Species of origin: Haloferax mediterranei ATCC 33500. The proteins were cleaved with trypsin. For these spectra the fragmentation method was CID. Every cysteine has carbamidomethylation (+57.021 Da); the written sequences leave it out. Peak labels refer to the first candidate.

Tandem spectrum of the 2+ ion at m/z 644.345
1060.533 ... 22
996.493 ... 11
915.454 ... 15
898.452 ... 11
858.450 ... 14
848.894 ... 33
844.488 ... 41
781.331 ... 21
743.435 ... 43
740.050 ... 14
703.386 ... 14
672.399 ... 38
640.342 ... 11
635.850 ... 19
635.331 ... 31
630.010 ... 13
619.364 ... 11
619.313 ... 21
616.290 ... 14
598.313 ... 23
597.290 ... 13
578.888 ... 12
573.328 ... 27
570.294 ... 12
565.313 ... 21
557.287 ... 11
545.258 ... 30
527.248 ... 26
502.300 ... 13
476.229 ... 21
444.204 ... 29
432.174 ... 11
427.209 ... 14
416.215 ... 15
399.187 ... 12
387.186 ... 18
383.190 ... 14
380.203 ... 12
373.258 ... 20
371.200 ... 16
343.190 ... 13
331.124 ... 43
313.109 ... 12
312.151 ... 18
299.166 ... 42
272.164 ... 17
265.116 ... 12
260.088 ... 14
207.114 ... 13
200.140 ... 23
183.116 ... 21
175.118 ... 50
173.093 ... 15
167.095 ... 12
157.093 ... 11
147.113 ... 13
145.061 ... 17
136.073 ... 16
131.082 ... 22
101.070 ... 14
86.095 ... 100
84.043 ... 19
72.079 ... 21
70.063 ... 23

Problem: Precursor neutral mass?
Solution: In daltons, 1286.675, from (m/z − 1.00728) × 2.

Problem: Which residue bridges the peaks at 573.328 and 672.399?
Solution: Observed 99.071, residue mass 99.068, matched to valine (V).

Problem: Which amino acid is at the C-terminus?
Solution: Residue: arginine (R).

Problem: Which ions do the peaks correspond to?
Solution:
175.118: y1
373.258: y3
502.300: y4
573.328: y5
672.399: y6
743.435: y7
844.488: y8
565.313: y11²⁺
331.124: b4
444.204: b5
545.258: b6
616.290: b7
915.454: b10
313.109: b4-H2O
527.248: b6-H2O
996.493: b11-H2O
131.082: a2
416.215: a5
635.331: parent-H2O²⁺
145.061: internal SG
173.093: internal TA
260.088: internal SGD
387.186: internal GDLT
72.079: imm(V)
84.043: imm(E-H2O)
86.095: imm(L/I)

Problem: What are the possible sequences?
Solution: ASGDLTAVAEVVR
Confidence: 0.90

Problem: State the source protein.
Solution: PaaI family thioesterase (C439_11273, M0IV31), residues 109 to 121; the same sequence is also encoded elsewhere (other genes: 1).

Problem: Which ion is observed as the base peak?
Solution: The annotation at m/z 86.095 is imm(L/I), which stands for the immonium ion of leucine or isoleucine.

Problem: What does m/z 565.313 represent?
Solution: m/z 565.313 represents y11²⁺, namely the last 11 residues (GDLTAVAEVVR), charge 2+.